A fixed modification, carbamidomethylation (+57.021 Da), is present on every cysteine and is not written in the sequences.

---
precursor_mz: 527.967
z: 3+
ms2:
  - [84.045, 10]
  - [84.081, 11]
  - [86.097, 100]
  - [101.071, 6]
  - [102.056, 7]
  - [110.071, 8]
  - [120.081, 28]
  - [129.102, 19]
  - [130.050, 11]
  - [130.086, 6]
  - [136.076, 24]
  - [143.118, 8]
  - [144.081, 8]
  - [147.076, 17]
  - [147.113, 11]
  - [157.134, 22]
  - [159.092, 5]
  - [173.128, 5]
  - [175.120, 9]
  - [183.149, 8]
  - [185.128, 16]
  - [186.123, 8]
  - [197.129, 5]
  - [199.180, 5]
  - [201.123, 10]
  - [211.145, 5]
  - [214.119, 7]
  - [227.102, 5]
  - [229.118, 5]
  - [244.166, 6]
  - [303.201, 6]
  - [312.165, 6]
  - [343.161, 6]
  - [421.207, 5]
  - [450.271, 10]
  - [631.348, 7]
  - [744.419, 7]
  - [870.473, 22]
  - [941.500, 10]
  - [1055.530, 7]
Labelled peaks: 84.045 (immonium E-H2O); 84.081 (immonium K-NH3); 86.097 (immonium L/I); 101.071 (immonium Q); 102.056 (immonium E); 129.102 (y1-H2O); 130.086 (y1-NH3); 147.113 (y1); 631.348 (y5); 744.419 (y6)
Call: AEKPLGELIENLQK, probability 60%

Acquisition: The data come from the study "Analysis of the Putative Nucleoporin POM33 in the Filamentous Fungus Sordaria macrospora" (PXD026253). Origin (species): Sordaria macrospora. The sample: material: mycelium; medium: biomalt maize medium (BMM), liquid; time: 3 days growth; extract: anti-TagRFP-T pulldown, in-gel tryptic digest. Proteins were proteolysed with trypsin. What were the spectra measured on? Q Exactive HF. Note that fragments of known charge are reported as if singly charged.